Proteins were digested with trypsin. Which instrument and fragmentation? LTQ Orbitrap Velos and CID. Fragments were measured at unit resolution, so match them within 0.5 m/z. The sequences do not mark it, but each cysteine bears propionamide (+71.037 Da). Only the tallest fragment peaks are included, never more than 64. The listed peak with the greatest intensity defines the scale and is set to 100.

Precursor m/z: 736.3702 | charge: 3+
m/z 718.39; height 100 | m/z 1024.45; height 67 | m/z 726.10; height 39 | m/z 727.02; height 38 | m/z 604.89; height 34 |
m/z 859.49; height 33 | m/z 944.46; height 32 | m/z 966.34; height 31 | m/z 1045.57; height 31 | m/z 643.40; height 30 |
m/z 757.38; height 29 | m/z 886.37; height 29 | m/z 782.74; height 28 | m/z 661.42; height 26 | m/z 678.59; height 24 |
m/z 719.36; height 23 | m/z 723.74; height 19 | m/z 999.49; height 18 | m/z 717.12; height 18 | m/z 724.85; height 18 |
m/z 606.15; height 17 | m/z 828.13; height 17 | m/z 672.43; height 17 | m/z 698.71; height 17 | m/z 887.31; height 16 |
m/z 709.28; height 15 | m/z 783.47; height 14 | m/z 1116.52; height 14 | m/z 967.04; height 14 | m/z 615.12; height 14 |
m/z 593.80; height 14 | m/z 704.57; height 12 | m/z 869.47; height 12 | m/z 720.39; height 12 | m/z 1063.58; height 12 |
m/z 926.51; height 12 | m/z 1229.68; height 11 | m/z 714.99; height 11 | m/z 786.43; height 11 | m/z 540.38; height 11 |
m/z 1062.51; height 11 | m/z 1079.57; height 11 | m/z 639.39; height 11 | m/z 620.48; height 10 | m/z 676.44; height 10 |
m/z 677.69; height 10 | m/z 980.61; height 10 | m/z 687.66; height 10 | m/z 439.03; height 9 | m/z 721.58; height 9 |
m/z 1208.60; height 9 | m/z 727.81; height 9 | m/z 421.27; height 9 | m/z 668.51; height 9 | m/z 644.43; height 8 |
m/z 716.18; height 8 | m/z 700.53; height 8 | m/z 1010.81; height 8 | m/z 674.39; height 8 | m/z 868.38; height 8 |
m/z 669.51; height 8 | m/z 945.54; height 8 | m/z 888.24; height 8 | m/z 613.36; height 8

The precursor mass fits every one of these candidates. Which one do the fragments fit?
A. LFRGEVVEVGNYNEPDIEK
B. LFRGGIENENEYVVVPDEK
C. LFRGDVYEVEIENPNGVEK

Answer: C
Ion types: b and y; matched: 2 for A, 4 for B and 15 for C.

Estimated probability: 0.99
Marked peaks: y6 at 643.40, y7 at 757.38, y8 at 886.37, y9 at 999.49, b8 at 980.61, b9 at 1079.57, b9 2+ at 540.38, b10 at 1208.60, b10 2+ at 604.89, b11 2+ at 661.42, b12 2+ at 726.10, b17 2+ at 966.34, y8-H2O at 868.38, y6 isotope at 644.43, y8 isotope at 887.31